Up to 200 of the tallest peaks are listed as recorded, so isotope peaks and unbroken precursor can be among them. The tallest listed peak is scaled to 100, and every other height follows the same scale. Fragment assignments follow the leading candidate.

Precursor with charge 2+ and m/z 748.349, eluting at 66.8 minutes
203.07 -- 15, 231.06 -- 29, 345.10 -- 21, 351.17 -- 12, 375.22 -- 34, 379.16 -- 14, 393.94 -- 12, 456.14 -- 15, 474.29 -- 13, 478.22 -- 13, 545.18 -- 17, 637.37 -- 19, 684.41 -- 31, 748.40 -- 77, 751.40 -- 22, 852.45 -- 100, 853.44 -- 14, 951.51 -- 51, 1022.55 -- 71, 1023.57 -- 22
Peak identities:
375.22  y3
474.29  y4
637.37  y5
751.40  y6
852.45  y7
951.51  y8
1022.55  y9
231.06  b2
345.10  b4
545.18  b6
456.14  b5-H2O
203.07  a2
379.16  int TNY
Peptide: DDGGEAVTNYVVEK
How sure: 99%
Mods: none
Chemical formula: C63H98N16O26
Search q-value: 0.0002
Protein's organism: Ramazzottius varieornatus
Observed mass: 1494.683 Da
Stretches of unproven order: V12-K14

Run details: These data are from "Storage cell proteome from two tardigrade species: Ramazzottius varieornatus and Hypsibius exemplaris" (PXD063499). Species in the dataset: Ramazzottius varieornatus and Hypsibius exemplaris. Sample conditions: material: storage cells; treatment: starved 48 h. Cleaved with trypsin. For these measurements the instrument was Orbitrap Exploris 480 and fragmentation was done by HCD.